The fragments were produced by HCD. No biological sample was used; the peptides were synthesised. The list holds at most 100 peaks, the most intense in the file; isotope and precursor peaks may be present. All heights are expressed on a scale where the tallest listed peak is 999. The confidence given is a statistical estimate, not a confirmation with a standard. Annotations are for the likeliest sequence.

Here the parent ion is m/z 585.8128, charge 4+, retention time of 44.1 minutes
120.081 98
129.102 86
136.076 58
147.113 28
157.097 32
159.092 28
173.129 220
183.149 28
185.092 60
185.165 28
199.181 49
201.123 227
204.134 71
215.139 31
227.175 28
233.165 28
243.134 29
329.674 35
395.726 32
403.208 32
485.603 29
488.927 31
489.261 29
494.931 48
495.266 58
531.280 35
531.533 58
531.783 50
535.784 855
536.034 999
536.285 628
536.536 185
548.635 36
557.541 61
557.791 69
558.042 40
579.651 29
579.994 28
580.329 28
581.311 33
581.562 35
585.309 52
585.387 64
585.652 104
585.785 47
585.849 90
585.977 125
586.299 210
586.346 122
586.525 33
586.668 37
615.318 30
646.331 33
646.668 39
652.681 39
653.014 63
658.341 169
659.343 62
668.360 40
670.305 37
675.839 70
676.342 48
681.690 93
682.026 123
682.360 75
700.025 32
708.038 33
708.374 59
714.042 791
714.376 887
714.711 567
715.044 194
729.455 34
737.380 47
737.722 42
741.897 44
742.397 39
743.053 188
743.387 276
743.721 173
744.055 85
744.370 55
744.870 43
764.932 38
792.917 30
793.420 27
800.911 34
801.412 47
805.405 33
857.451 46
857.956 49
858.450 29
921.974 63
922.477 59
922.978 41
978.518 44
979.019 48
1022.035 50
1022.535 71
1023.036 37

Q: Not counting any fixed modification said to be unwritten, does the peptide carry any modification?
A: Yes. To report: carbamidomethylation on C13.

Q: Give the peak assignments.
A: y1 +K = 147.11, y2 +G = 204.13, y6 = 658.34, y6 2+ = 329.67, y7 +F = 805.41, y7 2+ = 403.21, y12 2+ = 675.84, y13 2+ +H = 744.37, y14 2+ +L = 800.91, y15 2+ +L = 857.45, y16 2+ +E = 921.97, y17 2+ +L = 978.52, y17 3+ = 652.68, y18 2+ +S = 1022.04, y18 3+ = 681.69, y19 3+ +P = 714.04, y19 4+ = 535.78, y20 3+ +S = 743.05, y20 4+ = 557.54, b2 +IS = 201.12, y1-H2O = 129.10, a2 = 173.13, p-H2O 4+ = 581.31, p-NH3 4+ = 581.56, F immonium = 120.08, y19 4+ isotope = 536.03, y19 4+ 2nd isotope = 536.29, y19 4+ 3rd isotope = 536.54, y20 4+ isotope = 557.79, y20 4+ 2nd isotope = 558.04, y17 3+ isotope = 653.01, y6 isotope = 659.34, y12 2+ isotope = 676.34, y18 3+ isotope = 682.03, y18 3+ 2nd isotope = 682.36, y19 3+ isotope = 714.38, y19 3+ 2nd isotope = 714.71, y19 3+ 3rd isotope = 715.04, y20 3+ isotope = 743.39, y20 3+ 2nd isotope = 743.72, y20 3+ 3rd isotope = 744.06, y13 2+ isotope = 744.87, y14 2+ isotope = 801.41, y15 2+ isotope = 857.96, y15 2+ 2nd isotope = 858.45, y16 2+ isotope = 922.48, y16 2+ 2nd isotope = 922.98, y17 2+ isotope = 979.02, y18 2+ isotope = 1022.54, y18 2+ 2nd isotope = 1023.04

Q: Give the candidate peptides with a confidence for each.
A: {"ISPSLELLHSGLC[+57.0215]KFPEVEGK": 0.99}